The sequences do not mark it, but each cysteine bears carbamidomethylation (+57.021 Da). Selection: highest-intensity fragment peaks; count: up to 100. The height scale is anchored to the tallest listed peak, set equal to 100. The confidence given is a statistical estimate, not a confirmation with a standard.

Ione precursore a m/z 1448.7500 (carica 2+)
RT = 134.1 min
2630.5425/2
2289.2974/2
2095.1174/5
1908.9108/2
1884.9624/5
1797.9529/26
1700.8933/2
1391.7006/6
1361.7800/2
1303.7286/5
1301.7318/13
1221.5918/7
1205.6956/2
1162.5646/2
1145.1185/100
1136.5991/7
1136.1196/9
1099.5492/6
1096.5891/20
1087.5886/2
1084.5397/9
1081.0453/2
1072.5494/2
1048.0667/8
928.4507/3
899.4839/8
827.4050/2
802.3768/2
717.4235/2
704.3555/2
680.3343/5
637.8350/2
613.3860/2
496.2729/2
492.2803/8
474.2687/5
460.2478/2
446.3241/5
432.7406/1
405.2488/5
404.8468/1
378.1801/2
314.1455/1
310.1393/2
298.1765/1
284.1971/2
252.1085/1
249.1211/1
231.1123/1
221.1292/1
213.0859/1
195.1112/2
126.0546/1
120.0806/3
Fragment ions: 120.08 immonium F, 195.11 int PP, 213.09 int PD, 221.13 a2, 231.11 b2-H2O, 249.12 b2, 284.20 int LGL, 298.18 int PLS, 310.14 int PDP, 314.15 int QGQ, 378.18 b3-H2O, 405.25 int PPPL, 460.25 y4, 492.28 int PPPLS, 680.33 y6, 802.38 b7, 827.41 y7, 899.48 y17^2, 928.45 y8, 1048.07 y20^2, 1084.54 y10, 1087.59 y21-H2O^2, 1096.59 y21^2, 1099.55 b10, 1136.12 y22-H2O^2, 1136.60 y22-NH3^2, 1145.12 y22^2, 1221.59 y11, 1391.70 y13, 1700.89 y16, 1797.95 y17, 1884.96 y18, 2095.12 y20
Best match: FTFPDPPPLSPPVLGLHGVTFGYQGQK (prob. 99%)
Modified residues: none | Source protein: ATP-binding cassette sub-family F member 1 (ABCF1, Q8NE71) | Location: 612-638 | Taxon: Homo sapiens | Neutral mass: 2895.485 Da

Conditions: Taxonomy: Homo sapiens. Conditions of this sample: run type: fraction series; strain: HEK293; material: cells; dose: 1 mg peptide; fraction: 04. The protease used was trypsin. Ion dissociation was performed by HCD.